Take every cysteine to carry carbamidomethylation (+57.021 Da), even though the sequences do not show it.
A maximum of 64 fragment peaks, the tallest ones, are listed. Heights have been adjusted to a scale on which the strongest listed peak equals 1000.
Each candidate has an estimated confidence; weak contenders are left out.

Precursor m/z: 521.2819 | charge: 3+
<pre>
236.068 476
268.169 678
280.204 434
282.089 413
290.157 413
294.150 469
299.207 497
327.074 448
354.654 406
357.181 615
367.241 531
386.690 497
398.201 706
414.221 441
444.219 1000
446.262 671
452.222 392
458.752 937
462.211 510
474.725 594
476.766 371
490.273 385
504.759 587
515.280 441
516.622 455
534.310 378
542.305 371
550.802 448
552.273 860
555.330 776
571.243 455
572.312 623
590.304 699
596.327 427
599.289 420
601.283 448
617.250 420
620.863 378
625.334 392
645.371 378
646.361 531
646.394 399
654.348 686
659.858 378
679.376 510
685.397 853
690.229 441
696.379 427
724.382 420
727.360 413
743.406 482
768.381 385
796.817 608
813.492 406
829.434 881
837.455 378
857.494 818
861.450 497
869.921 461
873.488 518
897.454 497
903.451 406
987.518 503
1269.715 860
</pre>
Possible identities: {"GFSGLIASGSIKPGDR": "90%"}
Modifications: none
Calculated mass: 1560.8260 Da
Precursor error: -1.4 ppm
Cleavages seen: 7 of 15
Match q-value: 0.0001
Peak assignments:
<pre>
236.068 476 <unknown>
268.169 678 <unknown>
280.204 434 <unknown>
282.089 413 <unknown>
290.157 413 <unknown>
294.150 469 <unknown>
299.207 497 <unknown>
327.074 448 <unknown>
354.654 406 <unknown>
357.181 615 <unknown>
367.241 531 <unknown>
386.690 497 <unknown>
398.201 706 <unknown>
414.221 441 <unknown>
444.219 1000 <y4+>
446.262 671 <unknown>
452.222 392 <unknown>
458.752 937 <y9++>
462.211 510 <unknown>
474.725 594 <unknown>
476.766 371 <unknown>
490.273 385 <unknown>
504.759 587 <unknown>
515.280 441 <precursor-H2O+++>
516.622 455 <unknown>
534.310 378 <unknown>
542.305 371 <unknown>
550.802 448 <y11++>
552.273 860 <unknown>
555.330 776 <unknown>
571.243 455 <unknown>
572.312 623 <y5+>
590.304 699 <unknown>
596.327 427 <unknown>
599.289 420 <unknown>
601.283 448 <unknown>
617.250 420 <unknown>
620.863 378 <unknown>
625.334 392 <unknown>
645.371 378 <unknown>
646.361 531 <b7+>
646.394 399 <unknown>
654.348 686 <unknown>
659.858 378 <unknown>
679.376 510 <y14++>
685.397 853 <y6+>
690.229 441 <unknown>
696.379 427 <unknown>
724.382 420 <unknown>
727.360 413 <unknown>
743.406 482 <unknown>
768.381 385 <unknown>
796.817 608 <unknown>
813.492 406 <unknown>
829.434 881 <unknown>
837.455 378 <unknown>
857.494 818 <unknown>
861.450 497 <unknown>
869.921 461 <unknown>
873.488 518 <unknown>
897.454 497 <unknown>
903.451 406 <unknown>
987.518 503 <y10+>
1269.715 860 <unknown>
</pre>

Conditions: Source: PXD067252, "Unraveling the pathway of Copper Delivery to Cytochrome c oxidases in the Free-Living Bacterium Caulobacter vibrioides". Sample origin: Caulobacter vibrioides NA1000. Sample details: strain: NA1000; material: whole cells. Protease: trypsin. The measurements were made on timsTOF Pro.